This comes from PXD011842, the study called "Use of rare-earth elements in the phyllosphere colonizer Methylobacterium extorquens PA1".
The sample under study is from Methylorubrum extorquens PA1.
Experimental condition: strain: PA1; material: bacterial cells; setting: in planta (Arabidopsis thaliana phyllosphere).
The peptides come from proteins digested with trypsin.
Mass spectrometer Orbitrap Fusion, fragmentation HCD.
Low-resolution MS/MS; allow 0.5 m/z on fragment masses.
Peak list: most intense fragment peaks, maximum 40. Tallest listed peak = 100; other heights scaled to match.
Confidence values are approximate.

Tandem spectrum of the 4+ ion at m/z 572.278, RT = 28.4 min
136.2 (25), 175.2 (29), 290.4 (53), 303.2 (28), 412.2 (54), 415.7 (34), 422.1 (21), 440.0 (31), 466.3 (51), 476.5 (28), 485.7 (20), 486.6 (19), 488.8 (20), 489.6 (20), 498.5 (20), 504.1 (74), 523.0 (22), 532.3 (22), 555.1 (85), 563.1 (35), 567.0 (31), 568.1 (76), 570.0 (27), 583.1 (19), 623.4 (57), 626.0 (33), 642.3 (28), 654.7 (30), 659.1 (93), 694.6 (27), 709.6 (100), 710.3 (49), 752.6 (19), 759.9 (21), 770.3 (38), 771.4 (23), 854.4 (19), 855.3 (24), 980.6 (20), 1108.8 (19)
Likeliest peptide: [-17.0265]-QYHDDQVTAHKNATDLYKR
Match probability: 0.99
Other possibilities: none
Formula: C99H148N30O33 | Intensity explained: 65% | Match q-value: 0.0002 | Observed mass: 2285.083 Da | Order not shown by the fragments: Q1-H3, N12-T14
Fragment matches:
136.2 25 Y immonium
175.2 29 y1
290.4 53 y4++
303.2 28 y2
412.2 54 b3
415.7 34 ?
422.1 21 ?
440.0 31 y11+++
466.3 51 y3
476.5 28 ?
485.7 20 b8++
486.6 19 ?
488.8 20 ?
489.6 20 ?
498.5 20 ?
504.1 74 ?
523.0 22 ?
532.3 22 ?
555.1 85 y9++
563.1 35 ?
567.0 31 ?
568.1 76 parent-H2O++++
570.0 27 b15+++
583.1 19 ?
623.4 57 y10++
626.0 33 y16+++
642.3 28 b5
654.7 30 ?
659.1 93 y11++
694.6 27 y5
709.6 100 y12++
710.3 49 ?
752.6 19 ?
759.9 21 ?
770.3 38 b6
771.4 23 b6 13C
854.4 19 b15++
855.3 24 ?
980.6 20 y8
1108.8 19 y9